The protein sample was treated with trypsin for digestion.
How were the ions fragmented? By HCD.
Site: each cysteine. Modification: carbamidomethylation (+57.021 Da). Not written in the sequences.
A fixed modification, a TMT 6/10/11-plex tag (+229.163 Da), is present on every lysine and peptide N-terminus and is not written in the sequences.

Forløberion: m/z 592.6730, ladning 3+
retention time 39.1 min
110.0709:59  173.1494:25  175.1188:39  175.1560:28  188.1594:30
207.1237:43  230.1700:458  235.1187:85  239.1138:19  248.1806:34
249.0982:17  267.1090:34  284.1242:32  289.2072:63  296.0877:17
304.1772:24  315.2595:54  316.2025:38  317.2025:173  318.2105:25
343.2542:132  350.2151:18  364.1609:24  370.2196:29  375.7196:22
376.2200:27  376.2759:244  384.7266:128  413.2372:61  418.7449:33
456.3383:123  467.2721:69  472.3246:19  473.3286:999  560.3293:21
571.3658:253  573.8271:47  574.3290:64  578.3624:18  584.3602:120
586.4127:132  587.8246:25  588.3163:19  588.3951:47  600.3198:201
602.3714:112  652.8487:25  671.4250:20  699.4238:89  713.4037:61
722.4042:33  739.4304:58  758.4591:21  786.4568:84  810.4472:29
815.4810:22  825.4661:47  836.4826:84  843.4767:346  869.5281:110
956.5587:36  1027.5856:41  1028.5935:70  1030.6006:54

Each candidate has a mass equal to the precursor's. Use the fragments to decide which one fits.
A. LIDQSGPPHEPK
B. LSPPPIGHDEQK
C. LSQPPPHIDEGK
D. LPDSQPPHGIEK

Result: A, LIDQSGPPHEPK.

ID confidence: high
Fragment assignments: y1 (376.2759); y2 (473.3286); y3 (602.3714); y4 (739.4304); y4++ (370.2196); y5 (836.4826); y5++ (418.7449); y6++ (467.2721); b1 (343.2542); b2 (456.3383); b3 (571.3658); b4 (699.4238); b5 (786.4568); b6 (843.4767); b9++ (587.8246); y3-H2O (584.3602); y4-NH3 (722.4042); b6-H2O (825.4661); a1 (315.2595); a4 (671.4250); a5 (758.4591); a6 (815.4810); int(PH-CO) (207.1237); int(PH) (235.1187); int(HE-CO) (239.1138); int(HE-H2O) (249.0982); int(HE) (267.1090); int(PHE) (364.1609); immonium H (110.0709); intact tag (230.1700)